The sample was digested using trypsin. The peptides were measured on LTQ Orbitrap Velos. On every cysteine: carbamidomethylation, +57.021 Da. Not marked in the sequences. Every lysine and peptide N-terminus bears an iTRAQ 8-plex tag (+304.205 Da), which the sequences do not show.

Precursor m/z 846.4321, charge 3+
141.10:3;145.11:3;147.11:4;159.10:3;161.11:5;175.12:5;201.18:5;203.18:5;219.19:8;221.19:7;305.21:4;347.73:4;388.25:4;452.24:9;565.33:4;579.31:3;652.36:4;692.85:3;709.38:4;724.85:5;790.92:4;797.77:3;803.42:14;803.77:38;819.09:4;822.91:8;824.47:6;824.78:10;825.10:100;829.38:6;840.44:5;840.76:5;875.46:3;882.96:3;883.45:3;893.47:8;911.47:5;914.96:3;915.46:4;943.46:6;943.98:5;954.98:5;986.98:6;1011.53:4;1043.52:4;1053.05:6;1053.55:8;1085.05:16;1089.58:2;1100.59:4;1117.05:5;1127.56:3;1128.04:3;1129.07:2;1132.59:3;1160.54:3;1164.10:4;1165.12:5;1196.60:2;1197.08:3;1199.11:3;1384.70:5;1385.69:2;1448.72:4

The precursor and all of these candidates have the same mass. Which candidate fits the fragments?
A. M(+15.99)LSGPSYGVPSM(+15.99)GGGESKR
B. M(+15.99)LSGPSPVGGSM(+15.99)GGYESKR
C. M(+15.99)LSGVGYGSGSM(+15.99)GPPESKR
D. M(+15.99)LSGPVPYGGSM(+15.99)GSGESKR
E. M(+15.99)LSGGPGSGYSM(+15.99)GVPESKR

The answer is M(+15.99)LSGPSPVGGSM(+15.99)GGYESKR, option B. How many b and y ions does each candidate match? 12 for A, 16 for B, 10 for C, 10 for D and 10 for E.

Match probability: 99%
Peaks accounted for:
y_1 175.12
y_3^2+ 347.73
b_1 452.24
b_2 565.33
b_3 652.36
y_11-CH4SO^2+ 692.85
b_4 709.38
y_11^2+ 724.85
y_13-CH4SO^2+ 790.92
y_13^2+ 822.91
precursor-CH4SO^3+ 825.10
precursor-H2O^3+ 840.44
precursor-NH3^3+ 840.76
b_6-H2O 875.46
y_15-CH4SO^2+ 882.96
b_6 893.47
y_16-CH4SO^2+ 911.47
y_15^2+ 914.96
y_15^2+ iso1 915.46
y_16^2+ 943.46
y_17-CH4SO^2+ 954.98
y_17^2+ 986.98
y_18-CH4SO^2+ 1011.53
y_18^2+ 1043.52
b_8 1089.58
y_7 1100.59
y_11-CH4SO 1384.70
y_11 1448.72